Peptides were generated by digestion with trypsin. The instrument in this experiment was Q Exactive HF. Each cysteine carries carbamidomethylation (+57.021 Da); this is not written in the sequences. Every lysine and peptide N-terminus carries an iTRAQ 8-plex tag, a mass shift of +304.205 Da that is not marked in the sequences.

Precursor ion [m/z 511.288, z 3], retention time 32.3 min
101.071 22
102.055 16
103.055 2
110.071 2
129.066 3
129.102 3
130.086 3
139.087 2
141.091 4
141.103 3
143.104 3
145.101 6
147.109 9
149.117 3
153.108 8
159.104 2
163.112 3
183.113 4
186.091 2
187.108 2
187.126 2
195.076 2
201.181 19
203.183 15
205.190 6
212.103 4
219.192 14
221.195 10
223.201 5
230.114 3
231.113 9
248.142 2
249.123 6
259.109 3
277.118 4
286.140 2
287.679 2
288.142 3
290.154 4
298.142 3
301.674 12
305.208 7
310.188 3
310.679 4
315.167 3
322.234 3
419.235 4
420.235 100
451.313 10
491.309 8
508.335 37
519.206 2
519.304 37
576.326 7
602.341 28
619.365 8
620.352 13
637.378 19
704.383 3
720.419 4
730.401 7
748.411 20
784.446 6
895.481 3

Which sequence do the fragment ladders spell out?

Converting the precursor at m/z 511.288 (3+) to neutral mass gives 1530.842 Da.

y ladder from the C-terminus, baseline water + proton = 19.018:
y1 451.313: +432.295 = K(+304.21)
y2 508.335: +57.022 = G
y3 637.378: +129.043 = E
y4 784.446: +147.068 = F
Whole peptide (MH+) minus the last y ion: 747.40 = a gap, not read here

b ladder, starting at 1.007 for a proton, read from the N-terminus:
b1 420.235: +419.228 = D with the terminal +304.21
b2 519.304: +99.069 = V
b3 620.352: +101.048 = T
b4 748.411: +128.059 = Q
b5 895.481: +147.070 = F
Beyond the last b ion, up to the whole peptide (MH+, less water): 618.36 = a gap, not read here

The matching sequence is DVTQFEGK, which has a calculated mass of 1530.850 Da.

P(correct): 0.99
Fragment ions: Q immonium at 101.07, E immonium at 102.06, int TQ-18 at 212.10, int TQ at 230.11, int FE-28 at 249.12, int FE at 277.12, y3-18^2 at 310.19, y3-17^2 at 310.68, b1 at 420.24, y1 at 451.31, a2 at 491.31, y2 at 508.34, b2 at 519.30, b3-18 at 602.34, y3-18 at 619.37, b3 at 620.35, y3 at 637.38, a4 at 720.42, b4-18 at 730.40, b4 at 748.41, y4 at 784.45, b5 at 895.48